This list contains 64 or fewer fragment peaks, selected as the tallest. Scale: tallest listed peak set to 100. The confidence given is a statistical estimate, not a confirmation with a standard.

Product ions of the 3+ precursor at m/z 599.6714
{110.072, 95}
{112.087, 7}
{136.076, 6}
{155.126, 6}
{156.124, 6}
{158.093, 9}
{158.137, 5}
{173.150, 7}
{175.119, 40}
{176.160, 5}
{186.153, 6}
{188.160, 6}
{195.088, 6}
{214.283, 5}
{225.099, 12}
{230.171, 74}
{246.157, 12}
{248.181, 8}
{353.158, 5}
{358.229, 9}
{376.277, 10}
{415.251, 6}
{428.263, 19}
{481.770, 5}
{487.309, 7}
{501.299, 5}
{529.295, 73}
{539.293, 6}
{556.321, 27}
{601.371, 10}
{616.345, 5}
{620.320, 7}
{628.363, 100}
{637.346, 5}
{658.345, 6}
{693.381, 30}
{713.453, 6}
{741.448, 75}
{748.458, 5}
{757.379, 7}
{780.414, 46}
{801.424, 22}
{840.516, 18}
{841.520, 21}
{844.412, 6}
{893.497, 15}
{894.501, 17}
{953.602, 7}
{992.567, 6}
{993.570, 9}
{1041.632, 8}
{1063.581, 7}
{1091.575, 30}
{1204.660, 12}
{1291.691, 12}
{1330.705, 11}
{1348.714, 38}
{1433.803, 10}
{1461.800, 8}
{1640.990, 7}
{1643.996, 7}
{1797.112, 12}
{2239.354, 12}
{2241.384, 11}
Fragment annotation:
m/z 110.072: Imm-H
m/z 112.087: Imm-R-NH3
m/z 158.093: y_1-NH3
m/z 175.119: y_1
m/z 225.099: internal SH
m/z 230.171: cleaved tag
m/z 353.158: internal SHQ
m/z 358.229: b_1
m/z 415.251: b_2
m/z 428.263: y_4-CH4SO
m/z 501.299: a_3
m/z 529.295: b_3
m/z 556.321: y_5-CH4SO
m/z 620.320: y_5
m/z 628.363: b_4
m/z 693.381: y_6-CH4SO
m/z 713.453: a_5
m/z 741.448: b_5
m/z 757.379: y_6
m/z 780.414: y_7-CH4SO
m/z 840.516: b_6
m/z 844.412: y_7
m/z 893.497: y_8-CH4SO
m/z 953.602: b_7
m/z 992.567: y_9-CH4SO
Best match: (+229.16)-QGNVLVISHQAVM(+15.99)R
Conf.: 99%
Could also be: none
Formula: C74[13C]4H134N23[15N]O22S
Calculated monoisotopic mass: 1795.9930 Da
Mass error: -0.3 ppm
Intensity explained: 64%
Bond coverage: 10 of 13
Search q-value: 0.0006
Protein match: 6-phosphofructo-2-kinase/fructose-2,6-bisphosphatase 2 (PFKFB2, O60825)
Location: 383-396
Precursor neutral mass: 1795.992 Da

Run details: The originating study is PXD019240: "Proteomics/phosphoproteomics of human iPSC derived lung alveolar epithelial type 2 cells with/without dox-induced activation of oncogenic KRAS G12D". The biological source of the sample is Homo sapiens. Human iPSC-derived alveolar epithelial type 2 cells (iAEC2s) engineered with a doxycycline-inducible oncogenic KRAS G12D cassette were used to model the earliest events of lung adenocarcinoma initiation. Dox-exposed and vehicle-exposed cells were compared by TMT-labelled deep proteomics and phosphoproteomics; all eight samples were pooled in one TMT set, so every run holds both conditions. Recorded for this sample: strain: iPSC line with NKX2-1 GFP and SFTPC tdTomato reporters; material: iPSC-derived alveolar epithelial type 2 cells; genotype: doxycycline-inducible KRAS G12D in AAVS1; extract: whole proteome; tmt mix: doxycycline vs vehicle. Digestion protease: trypsin. Data were collected on Q Exactive HF-X. Multiply charged fragments may be listed at their singly charged m/z, since the data were charge-deconvoluted.